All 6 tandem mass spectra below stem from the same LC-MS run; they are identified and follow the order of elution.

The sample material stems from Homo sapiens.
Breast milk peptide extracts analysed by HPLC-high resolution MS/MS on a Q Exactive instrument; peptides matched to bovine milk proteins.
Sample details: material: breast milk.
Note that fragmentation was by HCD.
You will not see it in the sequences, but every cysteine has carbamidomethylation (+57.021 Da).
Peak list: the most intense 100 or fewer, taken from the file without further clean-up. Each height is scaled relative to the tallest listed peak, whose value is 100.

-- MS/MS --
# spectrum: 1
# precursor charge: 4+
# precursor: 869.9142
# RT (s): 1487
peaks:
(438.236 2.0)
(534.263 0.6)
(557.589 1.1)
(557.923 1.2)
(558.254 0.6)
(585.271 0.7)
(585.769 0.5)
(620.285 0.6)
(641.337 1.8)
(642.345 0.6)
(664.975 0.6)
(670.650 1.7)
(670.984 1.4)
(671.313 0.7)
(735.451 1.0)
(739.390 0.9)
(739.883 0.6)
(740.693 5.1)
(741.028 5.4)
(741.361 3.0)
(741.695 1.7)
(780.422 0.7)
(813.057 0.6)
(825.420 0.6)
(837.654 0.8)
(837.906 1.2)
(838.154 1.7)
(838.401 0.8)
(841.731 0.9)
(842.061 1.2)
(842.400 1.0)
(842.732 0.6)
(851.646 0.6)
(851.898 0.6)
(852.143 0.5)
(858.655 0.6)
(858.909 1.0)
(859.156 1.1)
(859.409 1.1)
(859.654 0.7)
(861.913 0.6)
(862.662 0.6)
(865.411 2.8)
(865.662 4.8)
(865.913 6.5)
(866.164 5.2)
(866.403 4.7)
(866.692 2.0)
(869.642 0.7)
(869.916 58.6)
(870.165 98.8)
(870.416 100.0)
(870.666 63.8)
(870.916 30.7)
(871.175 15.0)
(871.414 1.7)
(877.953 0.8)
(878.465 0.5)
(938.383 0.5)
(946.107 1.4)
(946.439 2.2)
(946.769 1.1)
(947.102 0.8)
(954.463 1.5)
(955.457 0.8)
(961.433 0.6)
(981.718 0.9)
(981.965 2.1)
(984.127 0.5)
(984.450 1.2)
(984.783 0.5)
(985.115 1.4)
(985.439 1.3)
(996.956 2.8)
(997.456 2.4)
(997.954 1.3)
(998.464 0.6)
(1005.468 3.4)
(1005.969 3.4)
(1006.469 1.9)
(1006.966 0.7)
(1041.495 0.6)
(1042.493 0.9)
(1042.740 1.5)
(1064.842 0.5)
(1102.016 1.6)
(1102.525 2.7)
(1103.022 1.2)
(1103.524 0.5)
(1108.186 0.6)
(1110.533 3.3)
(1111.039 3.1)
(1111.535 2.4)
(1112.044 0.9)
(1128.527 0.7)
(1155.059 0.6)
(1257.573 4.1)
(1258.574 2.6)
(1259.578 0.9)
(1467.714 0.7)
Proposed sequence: ERLQNPSESSEPIPLESREEYMNGMNRQR - 90%
Monoisotopic mass: 3475.6209 Da; Protein match: Alpha-S1-casein (CSN1S1, P47710)
Assigned peaks:
- 557.589: y13+++
- 557.923: y13+++ iso1
- 558.254: y13+++ iso2
- 585.271: y9++
- 585.769: y9++ iso1
- 620.285: b11-H2O++
- 641.337: b5+
- 642.345: b5+ iso1
- 670.650: y16+++
- 670.984: y16+++ iso1
- 671.313: y16+++ iso2
- 740.693: y18+++
- 741.028: y18+++ iso1
- 741.361: y18+++ iso2
- 741.695: y18+++ iso3
- 825.420: b7+
- 837.654: y28++++
- 837.906: y28++++ iso1
- 838.154: y28++++ iso2
- 838.401: y28++++ iso3
- 841.731: y21+++
- 842.061: y21+++ iso1
- 842.400: y21+++ iso2
- 842.732: y21+++ iso3
- 865.411: p-H2O++++
- 865.662: p-NH3++++
- 865.913: p-NH3++++ iso1
- 866.164: p-NH3++++ iso2
- 869.916: p++++
- 870.165: p++++ iso1
- 870.416: p++++ iso2
- 870.666: p++++ iso3
- 946.107: y24+++
- 946.439: y24+++ iso1
- 946.769: y24+++ iso2
- 947.102: y24+++ iso3
- 954.463: b8+
- 984.127: y25+++
- 996.956: y16-NH3++
- 997.456: y16-NH3++ iso1
- 997.954: y16-NH3++ iso2
- 998.464: y16-NH3++ iso3
- 1005.468: y16++
- 1005.969: y16++ iso1
- 1006.469: y16++ iso2
- 1006.966: y16++ iso3
- 1041.495: b9+
- 1102.016: y18-NH3++
- 1102.525: y18-NH3++ iso1
- 1103.022: y18-NH3++ iso2
- 1103.524: y18-NH3++ iso3
- 1110.533: y18++
- 1111.039: y18++ iso1
- 1111.535: y18++ iso2
- 1112.044: y18++ iso3
- 1128.527: b10+
- 1257.573: b11+
- 1258.574: b11+ iso1
- 1259.578: b11+ iso2
- 1467.714: b13+

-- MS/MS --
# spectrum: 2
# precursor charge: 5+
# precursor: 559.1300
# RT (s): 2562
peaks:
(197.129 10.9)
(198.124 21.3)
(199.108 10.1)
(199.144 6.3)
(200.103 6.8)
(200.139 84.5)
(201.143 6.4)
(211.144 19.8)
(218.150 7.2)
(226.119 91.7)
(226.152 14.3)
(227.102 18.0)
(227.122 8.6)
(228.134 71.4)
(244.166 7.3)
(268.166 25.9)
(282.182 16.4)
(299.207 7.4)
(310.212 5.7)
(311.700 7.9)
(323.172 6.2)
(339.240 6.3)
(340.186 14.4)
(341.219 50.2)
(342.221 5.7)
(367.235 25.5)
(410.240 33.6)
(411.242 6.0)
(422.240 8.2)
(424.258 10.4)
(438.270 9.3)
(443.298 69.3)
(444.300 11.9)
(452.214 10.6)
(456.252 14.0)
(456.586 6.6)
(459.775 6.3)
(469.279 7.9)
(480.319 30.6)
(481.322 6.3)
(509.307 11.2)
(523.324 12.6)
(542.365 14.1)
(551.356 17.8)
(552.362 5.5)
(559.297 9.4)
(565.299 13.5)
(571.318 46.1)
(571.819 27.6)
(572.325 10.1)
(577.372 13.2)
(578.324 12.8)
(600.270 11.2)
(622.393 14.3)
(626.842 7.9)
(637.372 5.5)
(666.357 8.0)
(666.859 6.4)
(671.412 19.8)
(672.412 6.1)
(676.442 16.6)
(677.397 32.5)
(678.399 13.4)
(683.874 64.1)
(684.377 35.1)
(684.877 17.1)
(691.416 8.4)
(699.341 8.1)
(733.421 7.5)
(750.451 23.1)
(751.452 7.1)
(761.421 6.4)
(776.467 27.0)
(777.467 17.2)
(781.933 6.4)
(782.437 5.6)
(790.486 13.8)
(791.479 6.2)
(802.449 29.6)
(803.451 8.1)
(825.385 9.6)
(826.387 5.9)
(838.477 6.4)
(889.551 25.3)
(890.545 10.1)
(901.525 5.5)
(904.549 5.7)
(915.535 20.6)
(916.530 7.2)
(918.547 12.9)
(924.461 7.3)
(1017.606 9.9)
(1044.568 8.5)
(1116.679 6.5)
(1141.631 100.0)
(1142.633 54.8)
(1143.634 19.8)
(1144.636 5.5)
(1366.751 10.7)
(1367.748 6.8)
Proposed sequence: NILPLAQPAVVLPVPQPEIMEVPKAK - 99%
Monoisotopic mass: 2790.6081 Da; Protein match: Beta-casein (CSN2, P05814)
Assigned peaks:
- 197.129: PV internal
- 198.124: QP-CO internal
- 199.108: PE-CO internal
- 199.144: VV internal
- 200.103: AQ internal
- 200.139: a2+
- 201.143: a2+ iso1
- 211.144: LP internal
- 218.150: y2+
- 226.119: QP internal
- 227.102: PE internal
- 227.122: QP internal iso1
- 228.134: b2+
- 268.166: PAV internal
- 282.182: PLA internal
- 310.212: VLP internal
- 323.172: PQP internal
- 340.186: PEI internal
- 341.219: b3+
- 342.221: b3+ iso1
- 367.235: PAVV internal
- 410.240: PLAQ internal
- 411.242: PLAQ internal iso1
- 422.240: PVPQ internal
- 438.270: b4+
- 443.298: y4+
- 444.300: y4+ iso1
- 452.214: PQPE internal
- 456.252: y12+++
- 456.586: y12+++ iso1
- 480.319: PAVVL internal
- 481.322: PAVVL internal iso1
- 542.365: y5+
- 551.356: b5+
- 552.362: b5+ iso1
- 565.299: PQPEI internal
- 571.318: y10++
- 571.819: y10++ iso1
- 572.325: y10++ iso2
- 577.372: PAVVLP internal
- 600.270: PEIME internal
- 622.393: b6+
- 671.412: y6+
- 672.412: y6+ iso1
- 683.874: y12++
- 684.377: y12++ iso1
- 684.877: y12++ iso2
- 699.341: PEIMEV internal
- 750.451: b7+
- 751.452: b7+ iso1
- 781.933: y14++
- 782.437: y14++ iso1
- 802.449: y7+
- 803.451: y7+ iso1
- 838.477: y15++
- 890.545: a9+
- 915.535: y8+
- 916.530: y8+ iso1
- 918.547: b9+
- 1017.606: b10+
- 1044.568: y9+
- 1116.679: b11+
- 1141.631: y10+
- 1142.633: y10+ iso1
- 1143.634: y10+ iso2
- 1144.636: y10+ iso3
- 1366.751: y12+
- 1367.748: y12+ iso1

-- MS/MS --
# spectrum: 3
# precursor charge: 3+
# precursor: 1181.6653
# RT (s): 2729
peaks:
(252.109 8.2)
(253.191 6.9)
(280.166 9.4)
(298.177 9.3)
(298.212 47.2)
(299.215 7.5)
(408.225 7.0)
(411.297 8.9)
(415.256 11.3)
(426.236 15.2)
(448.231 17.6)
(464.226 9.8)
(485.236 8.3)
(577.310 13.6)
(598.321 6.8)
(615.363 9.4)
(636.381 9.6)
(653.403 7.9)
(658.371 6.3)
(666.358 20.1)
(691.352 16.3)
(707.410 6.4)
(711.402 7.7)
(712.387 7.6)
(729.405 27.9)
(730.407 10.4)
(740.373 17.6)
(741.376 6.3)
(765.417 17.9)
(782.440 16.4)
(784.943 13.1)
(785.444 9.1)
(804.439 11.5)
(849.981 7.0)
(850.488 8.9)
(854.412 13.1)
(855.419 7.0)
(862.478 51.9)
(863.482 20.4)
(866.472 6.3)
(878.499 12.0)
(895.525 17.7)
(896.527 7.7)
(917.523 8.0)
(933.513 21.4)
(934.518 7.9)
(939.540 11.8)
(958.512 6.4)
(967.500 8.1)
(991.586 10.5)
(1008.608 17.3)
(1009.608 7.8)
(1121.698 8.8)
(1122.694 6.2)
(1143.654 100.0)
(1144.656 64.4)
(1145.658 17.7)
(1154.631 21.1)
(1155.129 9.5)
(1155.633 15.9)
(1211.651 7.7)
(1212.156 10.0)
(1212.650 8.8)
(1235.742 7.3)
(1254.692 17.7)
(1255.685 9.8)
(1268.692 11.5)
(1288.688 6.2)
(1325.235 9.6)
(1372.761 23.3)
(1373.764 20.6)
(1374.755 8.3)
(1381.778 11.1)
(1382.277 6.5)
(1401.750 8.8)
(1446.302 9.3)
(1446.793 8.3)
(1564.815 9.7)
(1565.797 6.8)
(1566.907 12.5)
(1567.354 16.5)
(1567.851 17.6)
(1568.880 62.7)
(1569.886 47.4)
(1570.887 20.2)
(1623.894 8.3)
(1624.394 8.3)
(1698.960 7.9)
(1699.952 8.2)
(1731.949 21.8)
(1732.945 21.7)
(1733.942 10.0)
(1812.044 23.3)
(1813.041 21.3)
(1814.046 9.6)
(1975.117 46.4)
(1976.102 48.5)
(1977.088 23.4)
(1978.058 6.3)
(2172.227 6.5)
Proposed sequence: ALLLNQELLLNPTHQIYPVTQPLAPVHNPISV - 99%
Monoisotopic mass: 3541.9661 Da; Protein match: Beta-casein (CSN2, P05814)
Assigned peaks:
- 252.109: HN internal
- 280.166: PVT-H2O internal
- 298.177: PVT internal
- 298.212: b3+
- 299.215: b3+ iso1
- 411.297: b4+
- 415.256: y4+
- 426.236: LNPT internal
- 448.231: PVHN internal
- 464.226: PTHQ internal
- 485.236: LNQE internal
- 577.310: PTHQI internal
- 615.363: PLAPVH internal
- 636.381: b6-NH3+
- 653.403: b6+
- 658.371: PVHNPI internal
- 666.358: y6+
- 740.373: PTHQIY internal
- 741.376: PTHQIY internal iso1
- 765.417: y7+
- 782.440: b7+
- 784.943: y15++
- 785.444: y15++ iso1
- 849.981: b15++
- 850.488: b15++ iso1
- 862.478: y8+
- 863.482: y8+ iso1
- 866.472: y16++
- 878.499: b8-NH3+
- 895.525: b8+
- 896.527: b8+ iso1
- 933.513: y9+
- 934.518: y9+ iso1
- 991.586: b9-NH3+
- 1008.608: b9+
- 1009.608: b9+ iso1
- 1121.698: b10+
- 1122.694: b10+ iso1
- 1143.654: y11+
- 1144.656: y11+ iso1
- 1145.658: y11+ iso2
- 1154.631: y21++
- 1155.129: y21++ iso1
- 1155.633: y21++ iso2
- 1211.651: y22++
- 1212.156: y22++ iso1
- 1212.650: y22++ iso2
- 1235.742: b11+
- 1254.692: y12-NH3+
- 1255.685: y12-NH3+ iso1
- 1372.761: y13+
- 1373.764: y13+ iso1
- 1568.880: y15+
- 1569.886: y15+ iso1
- 1570.887: y15+ iso2
- 1698.960: b15+
- 1699.952: b15+ iso1
- 1731.949: y16+
- 1732.945: y16+ iso1
- 1733.942: y16+ iso2
- 1812.044: b16+
- 1813.041: b16+ iso1
- 1814.046: b16+ iso2
- 1975.117: b17+

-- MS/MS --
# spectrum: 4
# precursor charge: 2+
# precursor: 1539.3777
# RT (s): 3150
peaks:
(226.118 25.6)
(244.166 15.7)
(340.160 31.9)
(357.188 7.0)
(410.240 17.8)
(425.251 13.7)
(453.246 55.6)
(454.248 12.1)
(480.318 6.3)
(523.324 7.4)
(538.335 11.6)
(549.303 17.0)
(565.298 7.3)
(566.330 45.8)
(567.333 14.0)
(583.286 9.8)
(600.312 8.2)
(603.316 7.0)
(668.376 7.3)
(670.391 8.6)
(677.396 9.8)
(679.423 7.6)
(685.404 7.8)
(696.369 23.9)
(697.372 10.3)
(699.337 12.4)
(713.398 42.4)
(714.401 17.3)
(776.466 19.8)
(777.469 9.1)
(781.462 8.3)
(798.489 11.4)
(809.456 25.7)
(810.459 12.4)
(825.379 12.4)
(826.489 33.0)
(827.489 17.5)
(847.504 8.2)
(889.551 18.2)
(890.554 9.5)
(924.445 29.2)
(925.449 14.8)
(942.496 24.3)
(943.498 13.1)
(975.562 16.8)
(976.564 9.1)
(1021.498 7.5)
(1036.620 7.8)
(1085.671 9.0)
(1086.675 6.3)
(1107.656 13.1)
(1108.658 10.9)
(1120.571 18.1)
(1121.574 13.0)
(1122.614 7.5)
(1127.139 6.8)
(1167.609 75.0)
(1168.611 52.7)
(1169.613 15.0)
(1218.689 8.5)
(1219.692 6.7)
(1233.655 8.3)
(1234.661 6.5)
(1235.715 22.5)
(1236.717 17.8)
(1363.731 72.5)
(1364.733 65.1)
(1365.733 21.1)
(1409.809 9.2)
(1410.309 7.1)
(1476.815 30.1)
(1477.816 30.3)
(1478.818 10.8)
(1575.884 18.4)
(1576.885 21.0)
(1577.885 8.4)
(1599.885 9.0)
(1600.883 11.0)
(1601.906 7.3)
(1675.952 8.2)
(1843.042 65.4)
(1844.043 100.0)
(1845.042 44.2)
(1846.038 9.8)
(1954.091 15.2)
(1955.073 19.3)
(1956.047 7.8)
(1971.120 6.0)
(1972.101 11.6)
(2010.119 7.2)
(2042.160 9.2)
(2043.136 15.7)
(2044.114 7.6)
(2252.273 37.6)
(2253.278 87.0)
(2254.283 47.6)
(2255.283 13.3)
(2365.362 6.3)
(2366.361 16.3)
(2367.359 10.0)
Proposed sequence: FLPQNILPLAQPAVVLPVPQPEIMEVPK - 99%
Monoisotopic mass: 3076.7399 Da; Protein match: Beta-casein (CSN2, P05814)
Assigned peaks:
- 244.166: y2+
- 340.160: PQN internal
- 410.240: PLAQ internal
- 453.246: LPQN internal
- 454.248: LPQN internal iso1
- 480.318: PAVVL internal
- 565.298: PQPEI internal
- 566.330: PQNIL internal
- 567.333: PQNIL internal iso1
- 583.286: b5-NH3+
- 600.312: b5+
- 603.316: y5+
- 685.404: a6+
- 696.369: b6-NH3+
- 697.372: b6-NH3+ iso1
- 699.337: PEIMEV internal
- 713.398: b6+
- 714.401: b6+ iso1
- 798.489: a7+
- 809.456: b7-NH3+
- 810.459: b7-NH3+ iso1
- 826.489: b7+
- 827.489: b7+ iso1
- 942.496: y8+
- 943.498: y8+ iso1
- 1036.620: b9+
- 1107.656: b10+
- 1108.658: b10+ iso1
- 1167.609: y10+
- 1168.611: y10+ iso1
- 1169.613: y10+ iso2
- 1218.689: b11-NH3+
- 1219.692: b11-NH3+ iso1
- 1235.715: b11+
- 1236.717: b11+ iso1
- 1363.731: y12+
- 1364.733: y12+ iso1
- 1365.733: y12+ iso2
- 1476.815: y13+
- 1477.816: y13+ iso1
- 1478.818: y13+ iso2
- 1575.884: y14+
- 1576.885: y14+ iso1
- 1577.885: y14+ iso2
- 1843.042: y17+
- 1844.043: y17+ iso1
- 1845.042: y17+ iso2
- 1846.038: y17+ iso3
- 2252.273: y21+
- 2253.278: y21+ iso1
- 2254.283: y21+ iso2
- 2255.283: y21+ iso3
- 2365.362: y22+
- 2366.361: y22+ iso1
- 2367.359: y22+ iso2

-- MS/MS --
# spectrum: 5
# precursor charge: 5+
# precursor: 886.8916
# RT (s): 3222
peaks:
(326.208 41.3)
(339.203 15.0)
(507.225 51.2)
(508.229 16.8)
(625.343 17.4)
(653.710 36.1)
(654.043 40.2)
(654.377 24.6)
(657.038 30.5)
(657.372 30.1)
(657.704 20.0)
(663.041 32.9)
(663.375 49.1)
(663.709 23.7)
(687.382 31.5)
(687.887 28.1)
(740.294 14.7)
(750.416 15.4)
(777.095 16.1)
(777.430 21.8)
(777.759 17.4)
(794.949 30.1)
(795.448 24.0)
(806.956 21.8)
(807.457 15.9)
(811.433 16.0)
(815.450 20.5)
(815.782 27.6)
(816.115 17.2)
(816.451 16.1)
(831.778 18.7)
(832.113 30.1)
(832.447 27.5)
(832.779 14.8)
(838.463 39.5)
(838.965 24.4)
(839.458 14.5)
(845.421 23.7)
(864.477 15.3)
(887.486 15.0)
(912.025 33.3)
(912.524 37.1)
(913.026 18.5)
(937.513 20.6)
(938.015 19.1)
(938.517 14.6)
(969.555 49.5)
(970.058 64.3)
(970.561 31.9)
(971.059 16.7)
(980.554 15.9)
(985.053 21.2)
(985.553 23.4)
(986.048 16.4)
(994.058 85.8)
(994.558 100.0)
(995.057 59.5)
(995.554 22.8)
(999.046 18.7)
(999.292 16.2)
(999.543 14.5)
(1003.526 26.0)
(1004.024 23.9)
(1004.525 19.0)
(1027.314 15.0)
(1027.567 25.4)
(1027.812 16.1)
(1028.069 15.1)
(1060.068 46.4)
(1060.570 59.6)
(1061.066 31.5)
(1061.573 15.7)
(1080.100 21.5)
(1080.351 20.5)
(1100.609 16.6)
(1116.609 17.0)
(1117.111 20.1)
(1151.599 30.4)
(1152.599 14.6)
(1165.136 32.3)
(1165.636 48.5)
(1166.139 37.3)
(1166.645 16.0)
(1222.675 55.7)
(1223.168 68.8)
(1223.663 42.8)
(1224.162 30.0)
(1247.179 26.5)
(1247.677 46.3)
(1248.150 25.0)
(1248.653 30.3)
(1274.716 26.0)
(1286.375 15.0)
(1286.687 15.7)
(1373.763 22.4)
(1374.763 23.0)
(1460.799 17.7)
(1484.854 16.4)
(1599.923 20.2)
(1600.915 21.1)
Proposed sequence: DTVYTKGRVMPVLKSPTIPFFDPQIPKLTDLENLHLPLP - 90%
Monoisotopic mass: 4429.4124 Da; Protein match: Beta-casein (CSN2, P05814)
Assigned peaks:
- 326.208: y3+
- 339.203: PQI internal
- 507.225: PFFD internal
- 508.229: PFFD internal iso1
- 625.343: b17+++
- 663.041: b18+++
- 663.375: b18+++ iso1
- 663.709: b18+++ iso2
- 794.949: b14++
- 795.448: b14++ iso1
- 815.450: y21+++
- 815.782: y21+++ iso1
- 816.115: y21+++ iso2
- 816.451: y21+++ iso3
- 831.778: b22+++
- 832.113: b22+++ iso1
- 832.447: b22+++ iso2
- 832.779: b22+++ iso3
- 838.463: b15++
- 838.965: b15++ iso1
- 912.025: y16-H2O++
- 912.524: y16-H2O++ iso1
- 913.026: y16-H2O++ iso2
- 937.513: b17++
- 938.015: b17++ iso1
- 938.517: b17++ iso2
- 969.555: y17++
- 970.058: y17++ iso1
- 970.561: y17++ iso2
- 971.059: y17++ iso3
- 985.053: b18-H2O++
- 985.553: b18-H2O++ iso1
- 986.048: b18-H2O++ iso2
- 994.058: b18++
- 994.558: b18++ iso1
- 995.057: b18++ iso2
- 995.554: b18++ iso3
- 1003.526: b9-NH3+
- 1004.525: b9-NH3+ iso1
- 1100.609: y19++
- 1151.599: b10+
- 1152.599: b10+ iso1
- 1165.136: y20-H2O++
- 1165.636: y20-H2O++ iso1
- 1166.139: y20-H2O++ iso2
- 1166.645: y20-H2O++ iso3
- 1222.675: y21++
- 1223.168: y21++ iso1
- 1223.663: y21++ iso2
- 1224.162: y21++ iso3
- 1247.179: b22++
- 1247.677: b22++ iso1
- 1286.687: b23-H2O++
- 1374.763: y12+
- 1460.799: b13+
- 1484.854: y13-H2O+
- 1599.923: y14+
- 1600.915: y14+ iso1

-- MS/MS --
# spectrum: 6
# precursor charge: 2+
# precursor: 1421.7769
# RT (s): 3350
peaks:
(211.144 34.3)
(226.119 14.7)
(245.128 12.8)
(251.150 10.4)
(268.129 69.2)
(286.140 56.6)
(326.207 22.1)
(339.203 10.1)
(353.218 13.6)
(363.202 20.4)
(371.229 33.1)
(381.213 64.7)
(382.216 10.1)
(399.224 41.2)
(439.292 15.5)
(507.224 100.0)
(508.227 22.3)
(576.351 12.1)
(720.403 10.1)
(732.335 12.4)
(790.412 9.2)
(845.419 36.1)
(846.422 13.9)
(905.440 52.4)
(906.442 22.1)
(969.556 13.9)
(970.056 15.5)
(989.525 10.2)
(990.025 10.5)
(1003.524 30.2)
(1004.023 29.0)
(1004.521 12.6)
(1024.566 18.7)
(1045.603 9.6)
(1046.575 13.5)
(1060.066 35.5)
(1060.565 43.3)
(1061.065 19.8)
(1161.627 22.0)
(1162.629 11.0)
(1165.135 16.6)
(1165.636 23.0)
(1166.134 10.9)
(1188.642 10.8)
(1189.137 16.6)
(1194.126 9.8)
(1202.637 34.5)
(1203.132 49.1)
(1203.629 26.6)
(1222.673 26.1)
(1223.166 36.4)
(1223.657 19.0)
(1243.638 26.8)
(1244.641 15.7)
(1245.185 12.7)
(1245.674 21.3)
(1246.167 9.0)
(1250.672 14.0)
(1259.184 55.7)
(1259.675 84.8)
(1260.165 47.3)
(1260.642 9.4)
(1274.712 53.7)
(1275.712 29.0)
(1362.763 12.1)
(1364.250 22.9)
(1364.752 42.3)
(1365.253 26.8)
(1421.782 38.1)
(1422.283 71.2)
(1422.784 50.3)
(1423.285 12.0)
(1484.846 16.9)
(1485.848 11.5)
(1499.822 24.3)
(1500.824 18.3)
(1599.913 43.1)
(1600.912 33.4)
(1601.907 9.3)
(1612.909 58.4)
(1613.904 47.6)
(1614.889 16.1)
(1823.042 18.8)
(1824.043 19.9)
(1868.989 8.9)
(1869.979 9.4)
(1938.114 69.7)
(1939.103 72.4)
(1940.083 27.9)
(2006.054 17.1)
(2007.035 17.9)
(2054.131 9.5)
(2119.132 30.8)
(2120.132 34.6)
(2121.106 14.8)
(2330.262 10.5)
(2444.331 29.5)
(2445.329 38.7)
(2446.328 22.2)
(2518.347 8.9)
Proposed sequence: SPTIPFFDPQIPKLTDLENLHLPLP - 99%
Monoisotopic mass: 2841.5317 Da; Protein match: Beta-casein (CSN2, P05814)
Assigned peaks:
- 211.144: y2-H2O+
- 226.119: PQ internal
- 245.128: PF internal
- 251.150: LH internal
- 268.129: b3-H2O+
- 286.140: b3+
- 326.207: y3+
- 339.203: PQI internal
- 371.229: a4+
- 381.213: b4-H2O+
- 382.216: b4-H2O+ iso1
- 399.224: b4+
- 439.292: y4+
- 507.224: PFFD internal
- 508.227: PFFD internal iso1
- 576.351: y5+
- 732.335: PFFDPQ internal
- 790.412: b7+
- 905.440: b8+
- 906.442: b8+ iso1
- 969.556: y17++
- 970.056: y17++ iso1
- 1045.603: y9+
- 1165.135: y20-H2O++
- 1165.636: y20-H2O++ iso1
- 1166.134: y20-H2O++ iso2
- 1202.637: b21++
- 1203.132: b21++ iso1
- 1203.629: b21++ iso2
- 1222.673: y21++
- 1223.166: y21++ iso1
- 1223.657: y21++ iso2
- 1243.638: b11+
- 1244.641: b11+ iso1
- 1250.672: b22-NH3++
- 1259.184: b22++
- 1259.675: b22++ iso1
- 1364.250: b24++
- 1364.752: b24++ iso1
- 1365.253: b24++ iso2
- 1421.782: p++
- 1422.283: p++ iso1
- 1422.784: p++ iso2
- 1423.285: p++ iso3
- 1484.846: y13-H2O+
- 1485.848: y13-H2O+ iso1
- 1599.913: y14+
- 1600.912: y14+ iso1
- 1601.907: y14+ iso2
- 1823.042: y16-H2O+
- 1824.043: y16-H2O+ iso1
- 1938.114: y17+
- 1939.103: y17+ iso1
- 2444.331: y21+
- 2445.329: y21+ iso1
- 2446.328: y21+ iso2